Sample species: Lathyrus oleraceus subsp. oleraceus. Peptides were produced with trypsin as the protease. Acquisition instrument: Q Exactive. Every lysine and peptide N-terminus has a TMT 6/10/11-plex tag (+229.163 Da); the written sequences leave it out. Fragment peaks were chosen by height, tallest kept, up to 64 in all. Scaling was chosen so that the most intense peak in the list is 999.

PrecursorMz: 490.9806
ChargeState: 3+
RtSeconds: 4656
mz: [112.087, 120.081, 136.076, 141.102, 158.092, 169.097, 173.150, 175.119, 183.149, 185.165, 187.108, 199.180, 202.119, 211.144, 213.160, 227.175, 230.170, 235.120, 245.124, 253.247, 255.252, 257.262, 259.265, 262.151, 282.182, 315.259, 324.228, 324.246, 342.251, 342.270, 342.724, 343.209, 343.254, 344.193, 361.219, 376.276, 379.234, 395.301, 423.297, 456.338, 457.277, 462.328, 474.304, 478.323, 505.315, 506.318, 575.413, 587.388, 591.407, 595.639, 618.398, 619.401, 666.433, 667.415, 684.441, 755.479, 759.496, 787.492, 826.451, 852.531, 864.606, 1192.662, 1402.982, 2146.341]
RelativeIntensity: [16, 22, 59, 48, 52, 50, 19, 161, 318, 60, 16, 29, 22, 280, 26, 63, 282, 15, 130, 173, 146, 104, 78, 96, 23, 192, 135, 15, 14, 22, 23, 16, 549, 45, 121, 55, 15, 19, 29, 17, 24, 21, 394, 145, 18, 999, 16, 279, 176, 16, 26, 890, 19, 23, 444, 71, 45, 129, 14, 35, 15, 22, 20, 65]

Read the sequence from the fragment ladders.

The 3+ precursor ion, m/z 490.9806, has neutral mass 1469.920 Da.

y series, reading in from the C-terminus, initial value water plus a proton (19.018):
y1 175.119: +156.101 = R
y2 262.151: +87.032 = S
y3 361.219: +99.068 = V
y4 474.304: +113.085 = L/I
y5 587.388: +113.084 = L/I
y6 684.441: +97.053 = P
y7 755.479: +71.038 = A
y8 852.531: +97.052 = P
From the end of the y ladder to the whole peptide (MH+): 618.40 = a gap that this step does not resolve

Beginning at a proton (1.007), read the b ions from the N-terminus:
b1 343.254: +342.247 = L/I with the terminal +229.16
b2 506.318: +163.064 = Y
b3 619.401: +113.083 = L/I
b5 787.492: +168.091 = possibly A + P

The assignment is LYLPAPLLVSR, and calculation gives its mass as 1469.917 Da. The ladders do not distinguish L from I.

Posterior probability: 99%
Marked peaks:
112.087,imm(R-NH3)
136.076,imm(Y)
141.102,internal PA-CO
158.092,y1-NH3+
169.097,internal PA
175.119,y1+
183.149,internal LP-CO
185.165,internal LV-CO
187.108,internal VS
199.180,internal LL-CO
211.144,internal LP
213.160,internal LV
227.175,internal LL
230.170,whole tag
245.124,y2-NH3+
262.151,y2+
282.182,internal LPA
315.259,a1+
324.228,internal PLL
342.724,y6++
343.209,y3-H2O+
343.254,b1+
344.193,y3-NH3+
361.219,y3+
379.234,internal LPAP
423.297,internal PLLV
457.277,y4-NH3+
474.304,y4+
478.323,a2+
506.318,b2+
587.388,y5+
591.407,a3+
619.401,b3+
666.433,y6-H2O+
667.415,y6-NH3+
684.441,y6+
755.479,y7+
759.496,a5+
787.492,b5+
852.531,y8+